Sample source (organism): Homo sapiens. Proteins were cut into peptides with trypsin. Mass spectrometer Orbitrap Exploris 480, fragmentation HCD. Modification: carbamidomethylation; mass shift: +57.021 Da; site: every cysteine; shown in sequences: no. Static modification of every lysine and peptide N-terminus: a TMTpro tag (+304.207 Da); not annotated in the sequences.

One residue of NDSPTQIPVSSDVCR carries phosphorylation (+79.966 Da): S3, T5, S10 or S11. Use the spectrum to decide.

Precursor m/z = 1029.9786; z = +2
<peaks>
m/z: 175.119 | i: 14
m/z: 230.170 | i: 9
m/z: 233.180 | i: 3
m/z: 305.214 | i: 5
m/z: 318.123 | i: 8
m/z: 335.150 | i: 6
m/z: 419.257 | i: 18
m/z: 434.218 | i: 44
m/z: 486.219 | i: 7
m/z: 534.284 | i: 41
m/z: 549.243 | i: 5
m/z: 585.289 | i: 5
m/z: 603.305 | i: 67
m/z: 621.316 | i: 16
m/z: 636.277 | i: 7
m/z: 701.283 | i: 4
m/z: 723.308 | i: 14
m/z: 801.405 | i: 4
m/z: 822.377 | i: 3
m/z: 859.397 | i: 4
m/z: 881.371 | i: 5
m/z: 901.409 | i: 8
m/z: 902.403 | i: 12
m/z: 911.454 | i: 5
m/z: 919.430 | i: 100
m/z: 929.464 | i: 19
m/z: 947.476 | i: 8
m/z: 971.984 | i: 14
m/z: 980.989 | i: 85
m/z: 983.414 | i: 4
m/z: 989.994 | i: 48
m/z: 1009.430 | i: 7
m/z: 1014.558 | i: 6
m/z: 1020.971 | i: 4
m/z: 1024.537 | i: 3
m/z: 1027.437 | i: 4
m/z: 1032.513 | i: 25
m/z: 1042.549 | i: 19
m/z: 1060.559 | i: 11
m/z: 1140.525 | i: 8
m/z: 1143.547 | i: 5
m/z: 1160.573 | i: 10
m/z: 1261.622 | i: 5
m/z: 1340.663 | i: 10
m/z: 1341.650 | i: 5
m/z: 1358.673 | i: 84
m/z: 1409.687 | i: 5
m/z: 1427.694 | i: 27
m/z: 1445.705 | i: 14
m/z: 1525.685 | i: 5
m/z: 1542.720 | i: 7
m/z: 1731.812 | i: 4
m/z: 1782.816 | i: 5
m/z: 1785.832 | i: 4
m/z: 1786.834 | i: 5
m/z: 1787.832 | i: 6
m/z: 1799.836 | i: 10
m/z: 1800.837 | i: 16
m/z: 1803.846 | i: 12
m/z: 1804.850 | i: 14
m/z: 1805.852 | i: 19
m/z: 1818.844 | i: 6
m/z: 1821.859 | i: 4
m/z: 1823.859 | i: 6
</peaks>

On the basis of b3 at 701.283, y11 at 1261.622 and y12 at 1358.673, the site that fits is S3, not T5. y8 at 919.430, y9 at 1032.513 and y12 at 1358.673: consistent with S3, not with S10. S3 fits y8 at 919.430, y9 at 1032.513 and y12 at 1358.673; the alternative, S11, fails to. S3 is the modified position, so the peptide reads NDS[+79.9663]PTQIPVSSDVCR.

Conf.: 99%
Fragment ions: 919.430 [y8], 980.989 [precursor-H3PO4++], 1358.673 [y12], 603.305 [b3-H3PO4], 434.218 [y3], 534.284 [b2], 1427.694 [y13-H3PO4], 1032.513 [y9], 929.464 [b6-H3PO4], 1042.549 [b7-H3PO4], 419.257 [b1], 723.308 [y6], 175.119 [y1], 902.403 [y8-NH3], 1340.663 [y12-H2O], 1160.573 [y10], 1140.525 [b7], 318.123 [y2-NH3], 486.219 [int. PVSSD], 1542.720 [y14-H3PO4], 636.277 [y5], 1009.430 [b6-H2O], 335.150 [y2], 305.214 [whole tag], 1261.622 [y11], 585.289 [int. PVSSDV], 881.371 [b5-H2O], 1525.685 [y13], 1143.547 [y10-NH3], 1341.650 [y12-NH3], 549.243 [y4], 1027.437 [b6], 801.405 [b5-H3PO4], 701.283 [b3], 1020.971 [precursor-H2O++], 822.377 [y7]